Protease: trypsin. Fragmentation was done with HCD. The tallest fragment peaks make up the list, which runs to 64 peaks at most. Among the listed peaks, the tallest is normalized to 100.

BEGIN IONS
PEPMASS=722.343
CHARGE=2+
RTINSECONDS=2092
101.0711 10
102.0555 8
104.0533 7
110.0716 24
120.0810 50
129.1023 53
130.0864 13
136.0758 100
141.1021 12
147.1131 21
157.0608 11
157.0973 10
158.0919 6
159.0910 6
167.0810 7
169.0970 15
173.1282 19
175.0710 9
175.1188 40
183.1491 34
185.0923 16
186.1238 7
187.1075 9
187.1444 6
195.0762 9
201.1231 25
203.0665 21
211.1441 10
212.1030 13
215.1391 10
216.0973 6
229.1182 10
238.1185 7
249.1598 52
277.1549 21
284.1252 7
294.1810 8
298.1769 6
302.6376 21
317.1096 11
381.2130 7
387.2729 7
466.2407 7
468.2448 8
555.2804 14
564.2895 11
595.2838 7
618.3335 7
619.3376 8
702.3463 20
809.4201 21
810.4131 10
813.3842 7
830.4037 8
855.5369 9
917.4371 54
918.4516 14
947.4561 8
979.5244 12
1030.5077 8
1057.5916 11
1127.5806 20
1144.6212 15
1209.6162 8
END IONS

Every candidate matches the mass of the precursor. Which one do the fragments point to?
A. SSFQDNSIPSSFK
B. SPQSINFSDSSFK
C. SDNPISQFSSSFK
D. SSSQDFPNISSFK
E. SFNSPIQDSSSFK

Answer: C

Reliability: 0.99
Peaks accounted for: Imm-Q = 101.0711, Imm-F = 120.0810, y1-H2O+ = 129.1023, y1-NH3+ = 130.0864, y1+ = 147.1131, a2+ = 175.0710, b2+ = 203.0665, y2-NH3+ = 277.1549, y2+ = 294.1810, internal PIS = 298.1769, b3+ = 317.1096, y3+ = 381.2130, y4+ = 468.2448, y5+ = 555.2804, y10++ = 564.2895, y6+ = 702.3463, y7-NH3+ = 813.3842, y7+ = 830.4037, y8+ = 917.4371, y10+ = 1127.5806